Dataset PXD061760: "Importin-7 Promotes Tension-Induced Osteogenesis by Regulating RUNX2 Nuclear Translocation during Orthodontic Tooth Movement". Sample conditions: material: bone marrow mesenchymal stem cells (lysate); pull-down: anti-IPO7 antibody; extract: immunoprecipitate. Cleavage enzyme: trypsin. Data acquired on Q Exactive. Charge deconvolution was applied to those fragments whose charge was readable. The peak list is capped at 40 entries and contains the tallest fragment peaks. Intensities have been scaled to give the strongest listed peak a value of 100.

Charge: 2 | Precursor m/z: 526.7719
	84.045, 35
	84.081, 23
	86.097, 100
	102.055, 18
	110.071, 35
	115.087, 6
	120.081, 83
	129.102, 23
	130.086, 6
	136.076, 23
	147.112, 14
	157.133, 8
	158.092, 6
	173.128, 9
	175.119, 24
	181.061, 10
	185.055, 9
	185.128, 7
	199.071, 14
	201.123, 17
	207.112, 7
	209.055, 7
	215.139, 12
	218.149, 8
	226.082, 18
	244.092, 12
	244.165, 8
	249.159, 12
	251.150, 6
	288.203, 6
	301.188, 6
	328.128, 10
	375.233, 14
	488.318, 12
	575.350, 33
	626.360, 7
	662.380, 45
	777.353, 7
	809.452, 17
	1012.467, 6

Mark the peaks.
y1+ 175.119
y2+ 288.203
y3+ 375.233
y4+ 488.318
y5+ 575.350
y6+ 662.380
y7+ 809.452
b2+ 244.092
y1-NH3+ 158.092
b2-H2O+ 226.082
a1+ 102.055
internal SI-CO 173.128
internal SI 201.123
immonium E-H2O 84.045
immonium L/I 86.097
immonium F 120.081

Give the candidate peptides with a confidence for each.
ENFSSISLR
Estimated probability: 99%

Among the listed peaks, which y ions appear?
y1, y2, y3, y4, y5, y6 and y7.

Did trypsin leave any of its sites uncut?
None.

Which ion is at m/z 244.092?
m/z: 244.092 | Ion: b2+ | Description: the first 2 residues (EN), charge 1+

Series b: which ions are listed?
b2.